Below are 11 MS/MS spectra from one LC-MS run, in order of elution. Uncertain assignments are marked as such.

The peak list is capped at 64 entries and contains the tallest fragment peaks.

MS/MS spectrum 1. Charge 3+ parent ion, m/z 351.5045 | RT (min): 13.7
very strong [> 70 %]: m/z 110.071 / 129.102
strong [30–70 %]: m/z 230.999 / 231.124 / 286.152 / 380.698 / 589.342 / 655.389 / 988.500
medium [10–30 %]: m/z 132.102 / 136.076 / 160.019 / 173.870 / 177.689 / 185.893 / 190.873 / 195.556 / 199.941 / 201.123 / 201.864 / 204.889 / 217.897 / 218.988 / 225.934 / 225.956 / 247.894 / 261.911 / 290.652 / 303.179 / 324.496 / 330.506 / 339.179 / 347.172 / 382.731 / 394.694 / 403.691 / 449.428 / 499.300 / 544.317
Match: unknown
Precursor neutral mass: 1051.492 Da

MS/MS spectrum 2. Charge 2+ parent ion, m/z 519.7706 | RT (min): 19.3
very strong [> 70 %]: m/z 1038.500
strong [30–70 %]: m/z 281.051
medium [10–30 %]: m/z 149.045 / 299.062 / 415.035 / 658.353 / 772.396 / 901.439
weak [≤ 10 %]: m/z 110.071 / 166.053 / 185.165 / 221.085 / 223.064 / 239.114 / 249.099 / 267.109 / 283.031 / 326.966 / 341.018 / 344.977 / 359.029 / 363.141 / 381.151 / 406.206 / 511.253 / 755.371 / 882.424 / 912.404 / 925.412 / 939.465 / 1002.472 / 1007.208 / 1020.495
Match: no confident match
Precursor neutral mass: 1037.527 Da

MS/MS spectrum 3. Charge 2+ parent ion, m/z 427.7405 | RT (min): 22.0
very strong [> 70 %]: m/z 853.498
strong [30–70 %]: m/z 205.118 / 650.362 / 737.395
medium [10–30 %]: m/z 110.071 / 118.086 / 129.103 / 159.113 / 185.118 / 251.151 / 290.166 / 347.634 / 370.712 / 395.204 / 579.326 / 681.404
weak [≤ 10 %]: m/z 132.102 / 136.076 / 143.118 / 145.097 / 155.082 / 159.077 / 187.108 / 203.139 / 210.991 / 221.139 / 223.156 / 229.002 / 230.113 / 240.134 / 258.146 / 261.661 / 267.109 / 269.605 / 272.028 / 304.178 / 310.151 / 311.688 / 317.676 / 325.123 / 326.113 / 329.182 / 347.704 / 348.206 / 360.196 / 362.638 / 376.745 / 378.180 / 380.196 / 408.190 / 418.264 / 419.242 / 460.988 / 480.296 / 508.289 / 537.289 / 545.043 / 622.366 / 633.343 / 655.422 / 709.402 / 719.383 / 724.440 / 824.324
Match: KEHIAASV (95%)
Monoisotopic mass: 853.4658 Da | Mass error: +0.8 ppm | Backbone bonds with an ion: 6 of 7 | Protein's organism: Homo sapiens | Precursor neutral mass: 853.466 Da
Peak identities:
110.071: Imm-H
118.086: y1
187.108: y2-H2O
205.118: y2
230.113: int(AAS)
240.134: b2-H2O
258.146: b2
290.166: b5(2+)
329.182: y4-H2O
360.196: b7-H2O(2+)
378.180: b3-NH3
380.196: int(EHI)
395.204: b3
480.296: a4
508.289: b4
579.326: b5
622.366: a6
650.362: b6
709.402: a7
719.383: b7-H2O
737.395: b7

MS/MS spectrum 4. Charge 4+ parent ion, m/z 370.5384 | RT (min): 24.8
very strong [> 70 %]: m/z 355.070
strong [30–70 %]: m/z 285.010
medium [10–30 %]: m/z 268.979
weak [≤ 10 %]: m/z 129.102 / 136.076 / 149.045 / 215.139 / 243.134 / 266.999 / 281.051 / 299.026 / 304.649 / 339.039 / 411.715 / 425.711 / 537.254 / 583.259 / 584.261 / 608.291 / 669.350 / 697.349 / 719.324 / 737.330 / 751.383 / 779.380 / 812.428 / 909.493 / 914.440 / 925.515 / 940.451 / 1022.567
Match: unassigned
Precursor neutral mass: 1478.124 Da

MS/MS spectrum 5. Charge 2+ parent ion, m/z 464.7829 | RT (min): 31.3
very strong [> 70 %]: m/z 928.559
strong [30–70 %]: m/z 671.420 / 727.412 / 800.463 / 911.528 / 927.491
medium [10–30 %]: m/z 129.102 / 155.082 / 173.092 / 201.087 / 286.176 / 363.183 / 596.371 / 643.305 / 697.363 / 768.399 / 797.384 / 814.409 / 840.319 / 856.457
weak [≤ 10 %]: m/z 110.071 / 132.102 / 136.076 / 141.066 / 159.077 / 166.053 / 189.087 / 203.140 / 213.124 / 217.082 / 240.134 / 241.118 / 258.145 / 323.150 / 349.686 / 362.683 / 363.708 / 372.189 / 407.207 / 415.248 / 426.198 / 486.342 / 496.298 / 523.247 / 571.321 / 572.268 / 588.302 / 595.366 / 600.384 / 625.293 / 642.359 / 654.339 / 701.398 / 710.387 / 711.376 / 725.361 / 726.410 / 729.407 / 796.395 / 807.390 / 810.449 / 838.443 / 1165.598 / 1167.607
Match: KEANIRVV (95%)
Monoisotopic mass: 927.5502 Da | Mass error: +1.2 ppm | Backbone bonds with an ion: 4 of 7 | Protein's organism: Homo sapiens | Precursor neutral mass: 927.551 Da
Peak identities:
240.134: b2-H2O
241.118: b2-NH3
258.145: b2
426.198: b4-NH3
486.342: y4
600.384: y5
671.420: y6
800.463: y7
928.559: prec

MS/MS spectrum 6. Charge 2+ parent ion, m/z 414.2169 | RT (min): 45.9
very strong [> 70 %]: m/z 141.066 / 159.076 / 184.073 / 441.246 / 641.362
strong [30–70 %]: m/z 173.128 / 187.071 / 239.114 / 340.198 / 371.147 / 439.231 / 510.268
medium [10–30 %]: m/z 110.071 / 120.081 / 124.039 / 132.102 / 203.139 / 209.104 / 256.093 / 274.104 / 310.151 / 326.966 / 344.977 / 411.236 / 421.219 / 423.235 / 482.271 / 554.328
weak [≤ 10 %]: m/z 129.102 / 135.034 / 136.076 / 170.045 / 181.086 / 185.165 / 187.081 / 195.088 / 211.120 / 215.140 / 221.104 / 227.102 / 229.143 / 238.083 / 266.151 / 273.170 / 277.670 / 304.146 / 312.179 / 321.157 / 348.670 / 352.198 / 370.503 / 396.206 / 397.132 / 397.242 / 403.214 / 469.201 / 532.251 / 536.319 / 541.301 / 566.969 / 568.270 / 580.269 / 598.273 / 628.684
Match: GESITHAL (95%)
Monoisotopic mass: 826.4185 Da | Mass error: +0.9 ppm | Backbone bonds with an ion: 6 of 7 | Protein's organism: Homo sapiens | Precursor neutral mass: 826.419 Da
Peak identities:
110.071: Imm-H
132.102: y1
159.076: a2
187.071: b2
203.139: y2
209.104: int(HA)
211.120: int(TH-CO)
215.140: int(IT)
221.104: int(TH-H2O)
239.114: int(TH)
256.093: b3-H2O
274.104: b3
277.670: y5(2+)
304.146: b6-H2O(2+)
310.151: int(THA)
312.179: y6-H2O(2+)
340.198: y3
348.670: b7(2+)
352.198: int(ITH)
423.235: y4-H2O
439.231: int(SITH)
441.246: y4
536.319: y5-H2O
554.328: y5
641.362: y6

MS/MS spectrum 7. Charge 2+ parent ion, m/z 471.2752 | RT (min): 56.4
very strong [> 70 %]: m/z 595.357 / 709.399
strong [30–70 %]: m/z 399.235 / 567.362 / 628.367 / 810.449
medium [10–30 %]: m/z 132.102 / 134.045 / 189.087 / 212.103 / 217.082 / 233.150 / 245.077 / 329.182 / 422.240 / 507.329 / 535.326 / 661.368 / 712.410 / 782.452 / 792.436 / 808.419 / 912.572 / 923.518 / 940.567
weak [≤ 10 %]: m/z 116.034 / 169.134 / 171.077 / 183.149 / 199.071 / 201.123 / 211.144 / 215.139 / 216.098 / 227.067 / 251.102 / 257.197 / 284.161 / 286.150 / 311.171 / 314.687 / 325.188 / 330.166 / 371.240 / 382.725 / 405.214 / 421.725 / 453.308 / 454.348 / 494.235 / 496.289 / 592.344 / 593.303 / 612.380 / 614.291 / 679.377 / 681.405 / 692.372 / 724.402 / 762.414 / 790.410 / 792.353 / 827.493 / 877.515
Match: RELPVNTL (95%)
Monoisotopic mass: 940.5342 Da | Mass error: +1.8 ppm | Backbone bonds with an ion: 6 of 7 | Protein's organism: Homo sapiens | Precursor neutral mass: 940.536 Da
Peak identities:
132.102: y1
183.149: int(LP-CO)
211.144: int(LP)
215.139: y2-H2O
216.098: int(NT)
233.150: y2
286.150: b2
311.171: int(PVN)
329.182: y3-H2O
330.166: y3-NH3
371.240: a3
399.235: b3
496.289: b4
567.362: a5
595.357: b5
681.405: a6
692.372: b6-NH3
709.399: b6
782.452: a7
792.436: b7-H2O
810.449: b7

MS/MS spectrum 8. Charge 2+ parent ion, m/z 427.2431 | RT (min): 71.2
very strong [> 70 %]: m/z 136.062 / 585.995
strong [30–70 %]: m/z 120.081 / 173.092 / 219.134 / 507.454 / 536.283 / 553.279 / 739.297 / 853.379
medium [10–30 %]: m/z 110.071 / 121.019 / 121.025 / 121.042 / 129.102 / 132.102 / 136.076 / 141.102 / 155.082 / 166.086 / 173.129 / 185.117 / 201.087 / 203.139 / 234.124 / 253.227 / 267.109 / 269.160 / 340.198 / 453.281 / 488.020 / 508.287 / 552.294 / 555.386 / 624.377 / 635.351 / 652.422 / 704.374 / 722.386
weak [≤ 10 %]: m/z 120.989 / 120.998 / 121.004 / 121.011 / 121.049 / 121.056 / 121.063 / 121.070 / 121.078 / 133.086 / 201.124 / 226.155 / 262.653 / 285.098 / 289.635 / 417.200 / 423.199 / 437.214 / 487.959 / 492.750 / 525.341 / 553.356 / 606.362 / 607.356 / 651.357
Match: HEVGLVSL (85%); else anything else (15%)
Monoisotopic mass: 852.4705 Da | Mass error: +1.3 ppm | Backbone bonds with an ion: 5 of 7 | Protein's organism: Homo sapiens | Precursor neutral mass: 852.472 Da
Peak identities:
110.071: Imm-H
132.102: y1
201.124: y2-H2O
219.134: y2
267.109: b2
423.199: b4
508.287: a5
536.283: b5
607.356: a6
635.351: b6
704.374: b7-H2O
722.386: b7

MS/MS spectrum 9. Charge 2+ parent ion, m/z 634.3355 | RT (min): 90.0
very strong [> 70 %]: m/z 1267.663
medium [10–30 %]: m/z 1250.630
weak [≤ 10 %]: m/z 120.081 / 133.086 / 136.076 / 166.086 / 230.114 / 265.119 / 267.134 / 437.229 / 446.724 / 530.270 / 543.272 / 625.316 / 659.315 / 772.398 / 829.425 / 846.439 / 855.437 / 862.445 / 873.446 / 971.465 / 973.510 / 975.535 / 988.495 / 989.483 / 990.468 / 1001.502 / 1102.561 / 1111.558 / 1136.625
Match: REMIPAFRTF (75%); else anything else (25%)
Precursor neutral mass: 1266.656 Da
Peak identities:
120.081: Imm-F
166.086: y1
267.134: y2
530.270: b4
543.272: b9-NH3(2+)
1102.561: b9
1111.558: y9
1267.663: prec

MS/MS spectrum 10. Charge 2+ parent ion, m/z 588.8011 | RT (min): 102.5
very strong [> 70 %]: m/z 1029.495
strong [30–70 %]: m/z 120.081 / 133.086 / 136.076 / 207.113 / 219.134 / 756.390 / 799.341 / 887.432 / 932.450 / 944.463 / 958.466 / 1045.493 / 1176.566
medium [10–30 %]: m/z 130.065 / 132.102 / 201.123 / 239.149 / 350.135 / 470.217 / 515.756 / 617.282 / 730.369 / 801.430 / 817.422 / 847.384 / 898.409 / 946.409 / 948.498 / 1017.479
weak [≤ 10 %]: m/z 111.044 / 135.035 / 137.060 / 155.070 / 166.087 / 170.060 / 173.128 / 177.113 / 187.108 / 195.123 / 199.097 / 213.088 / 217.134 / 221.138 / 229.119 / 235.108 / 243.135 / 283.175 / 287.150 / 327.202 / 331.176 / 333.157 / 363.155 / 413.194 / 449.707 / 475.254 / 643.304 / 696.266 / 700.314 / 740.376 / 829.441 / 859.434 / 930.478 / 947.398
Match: RELDELMASL (95%)
Monoisotopic mass: 1175.5856 Da | Mass error: +1.7 ppm | Backbone bonds with an ion: 5 of 9 | Protein's organism: Homo sapiens | Precursor neutral mass: 1175.588 Da
Peak identities:
132.102: y1
201.123: y2-H2O
219.134: y2
643.304: b5
756.390: b6
859.434: a7
887.432: b7
930.478: a8
958.466: b8
1045.493: b9
Likely co-fragmented peptide: AYDVLFHQW [z=2] - b2 235.108, y2 333.157, b3 350.135, y3 470.217, y4 617.282, y5 730.369, y6 829.441, y7 944.463

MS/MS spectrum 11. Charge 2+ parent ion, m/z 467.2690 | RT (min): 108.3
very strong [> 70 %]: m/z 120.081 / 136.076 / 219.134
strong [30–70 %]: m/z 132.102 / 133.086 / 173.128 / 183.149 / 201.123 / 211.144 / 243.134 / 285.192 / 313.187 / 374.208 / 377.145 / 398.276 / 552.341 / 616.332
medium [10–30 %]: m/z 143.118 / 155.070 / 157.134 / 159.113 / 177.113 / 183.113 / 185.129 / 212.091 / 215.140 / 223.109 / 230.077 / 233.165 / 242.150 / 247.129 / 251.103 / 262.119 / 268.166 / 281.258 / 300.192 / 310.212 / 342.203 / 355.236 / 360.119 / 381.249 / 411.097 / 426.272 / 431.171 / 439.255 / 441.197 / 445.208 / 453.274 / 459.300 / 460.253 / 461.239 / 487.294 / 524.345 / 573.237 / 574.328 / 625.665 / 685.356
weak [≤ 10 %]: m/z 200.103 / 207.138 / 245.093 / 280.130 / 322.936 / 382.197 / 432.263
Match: IEVPLYSL (95%)
Monoisotopic mass: 932.5219 Da | Mass error: +1.7 ppm | Backbone bonds with an ion: 6 of 7 | Protein's organism: Homo sapiens | Precursor neutral mass: 932.523 Da
Peak identities:
132.102: y1
136.076: Imm-Y
201.123: y2-H2O
215.140: a2
219.134: y2
243.134: b2
310.212: int(VPL)
342.203: b3
374.208: int(PLY)
382.197: y3
439.255: b4
461.239: int(PLYS)
524.345: a5
552.341: b5
574.328: y5-H2O

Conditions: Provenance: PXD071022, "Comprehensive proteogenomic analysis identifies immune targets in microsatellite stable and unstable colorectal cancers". Biological source: Homo sapiens. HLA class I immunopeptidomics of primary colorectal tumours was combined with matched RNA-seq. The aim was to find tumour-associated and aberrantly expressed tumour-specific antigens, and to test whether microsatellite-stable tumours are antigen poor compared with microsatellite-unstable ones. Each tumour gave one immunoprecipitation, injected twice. Sample conditions: material: primary tumor tissue (large intestine); clinical group: colorectal adenocarcinoma; extract: HLA class I peptides (W6/32 immunoprecipitation). These peptides were analyzed without prior protease digestion. The measurements were made on Orbitrap Ascend.